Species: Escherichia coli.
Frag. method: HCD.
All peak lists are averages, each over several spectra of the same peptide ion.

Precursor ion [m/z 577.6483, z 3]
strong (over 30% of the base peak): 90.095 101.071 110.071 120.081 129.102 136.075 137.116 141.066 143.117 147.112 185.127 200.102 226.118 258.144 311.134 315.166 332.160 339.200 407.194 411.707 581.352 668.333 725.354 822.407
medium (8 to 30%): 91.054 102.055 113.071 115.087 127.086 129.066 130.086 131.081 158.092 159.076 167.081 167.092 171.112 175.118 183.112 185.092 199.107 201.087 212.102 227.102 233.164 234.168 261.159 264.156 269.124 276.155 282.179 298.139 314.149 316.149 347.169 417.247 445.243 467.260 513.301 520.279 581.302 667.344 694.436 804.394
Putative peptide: K[Label:13C(6)15N(2)]PSFLITNPGSNQGPR[Label:13C(6)15N(4)]
How sure: 0.99
Alternative assignments: -
Modifications: a heavy SILAC label on K1 and a heavy SILAC label on R16 | Source protein: Alkyl hydroperoxide reductase subunit F (ahpF, P35340) | Location: 62-77 | Stretches of unproven order: K1-P2, S3-L5, T7-N8
Matched peaks: y1 at 185.127 | y2 at 282.179 | y3 at 339.200 | y4 at 467.260 | y5 at 581.302 | y6 at 668.333 | y7 at 725.354 | y8 at 822.407 | y8++ at 411.707 | b2 at 234.168 | b5 at 581.352 | b6 at 694.436 | y8-H2O at 804.394 | int(NPG) at 269.124 | int(PSF-H2O) at 314.149 | int(PSF) at 332.160 | int(PSFL) at 445.243 | Q immonium at 101.071 | F immonium at 120.081